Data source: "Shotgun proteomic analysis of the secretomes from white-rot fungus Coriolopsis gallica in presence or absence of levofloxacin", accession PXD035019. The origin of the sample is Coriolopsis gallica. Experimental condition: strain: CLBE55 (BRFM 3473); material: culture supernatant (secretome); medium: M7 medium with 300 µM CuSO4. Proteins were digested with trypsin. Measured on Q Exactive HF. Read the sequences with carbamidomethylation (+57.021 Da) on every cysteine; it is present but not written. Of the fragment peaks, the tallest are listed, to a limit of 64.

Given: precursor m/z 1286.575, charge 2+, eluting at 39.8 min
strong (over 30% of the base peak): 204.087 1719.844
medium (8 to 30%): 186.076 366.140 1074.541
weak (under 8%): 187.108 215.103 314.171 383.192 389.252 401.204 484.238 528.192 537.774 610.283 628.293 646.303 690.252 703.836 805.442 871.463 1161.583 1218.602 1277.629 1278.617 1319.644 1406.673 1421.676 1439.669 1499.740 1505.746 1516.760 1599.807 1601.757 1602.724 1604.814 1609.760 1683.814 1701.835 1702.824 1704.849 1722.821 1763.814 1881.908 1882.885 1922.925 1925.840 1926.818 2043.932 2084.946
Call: DVVSTGSPGDN[+1054.3700]VTIR via the M+1 peak (90%)
Chemical formula: C102H171N21O55
Monoisotopic mass: 2570.1229 Da
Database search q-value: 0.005
Protein: laccase (lac1, Q1W6B1)
Protein positions: 444-458
Residues the ladder does not order: D1-V2, T5-S7, P8-V12, T13-R15
Peaks accounted for:
1719.844 Y1
204.087 HexNAc
186.076 HexNAc-H2O
366.140 HexHexNAc
1516.760 Y0
215.103 b2
314.171 b3
389.252 y3
528.192 Hex2HexNAc
187.108 a2
646.303 b7
1922.925 Y2
484.238 b5-H2O
401.204 b4
871.463 y8
383.192 b4-H2O
628.293 b7-H2O